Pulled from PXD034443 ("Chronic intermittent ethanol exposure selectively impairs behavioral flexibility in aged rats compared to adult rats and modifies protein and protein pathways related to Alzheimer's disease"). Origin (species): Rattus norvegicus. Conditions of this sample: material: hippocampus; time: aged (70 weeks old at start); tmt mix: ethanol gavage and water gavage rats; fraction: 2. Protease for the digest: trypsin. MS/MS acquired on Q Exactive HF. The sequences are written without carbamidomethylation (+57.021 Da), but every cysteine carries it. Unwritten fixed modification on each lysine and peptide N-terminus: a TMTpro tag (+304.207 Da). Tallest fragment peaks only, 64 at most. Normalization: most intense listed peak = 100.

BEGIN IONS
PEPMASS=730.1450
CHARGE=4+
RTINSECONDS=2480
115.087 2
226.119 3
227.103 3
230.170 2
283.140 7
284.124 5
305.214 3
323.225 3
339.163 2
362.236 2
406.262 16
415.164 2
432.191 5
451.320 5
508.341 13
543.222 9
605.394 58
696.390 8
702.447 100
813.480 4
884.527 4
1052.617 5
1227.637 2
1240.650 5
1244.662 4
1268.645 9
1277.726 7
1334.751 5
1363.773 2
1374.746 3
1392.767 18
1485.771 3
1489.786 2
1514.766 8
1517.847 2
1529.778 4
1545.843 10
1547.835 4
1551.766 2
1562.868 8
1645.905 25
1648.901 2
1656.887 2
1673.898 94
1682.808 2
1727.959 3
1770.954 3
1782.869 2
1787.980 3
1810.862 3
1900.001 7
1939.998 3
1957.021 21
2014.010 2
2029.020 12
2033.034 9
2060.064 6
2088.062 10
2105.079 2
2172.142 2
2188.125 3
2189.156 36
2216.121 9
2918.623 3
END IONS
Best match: TPPQRPAPQGGPGQPQ(+0.98)GMQPPGK
Probability: 95%
PTMs: deamidation on Q16 | Elemental formula: C115[13C]14H207N33[15N]4O37S | Calculated monoisotopic mass: 2916.5525 Da | Precursor mass error: -0.6 ppm | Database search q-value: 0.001 | Protein match: Synapsin-2 (Syn2, Q63537) | Taxon: Rattus norvegicus | Order not shown by the fragments: P2-R5, P6-A7, P8-Q9, P12-G13
Labelled peaks: y4 702.447; b14 1673.898; y3 605.394; a14 1645.905; b17 1957.021; b1 406.262; y2 508.341; b13 1545.843; b18 2088.062; internal PQ(+0.98)GMQ 543.222; b19 2216.121; b11^2+ 696.390; internal PQG 283.140; b9 1277.726; b16 1900.001; a18 2060.064; y1 451.320; internal PQ(+0.98)G 284.124; b7 1052.617; b10 1334.751; y5-NH3 813.480; b5 884.527; y9 1244.662; internal PQ 226.119; b17-NH3 1939.998; a19 2188.125; b11-NH3 1374.746; b15 1770.954; tag ion 305.214; internal PQ(+0.98) 227.103; internal PQ(+0.98)GM 415.164; y9-NH3 1227.637; b14-NH3 1656.887; a13 1517.847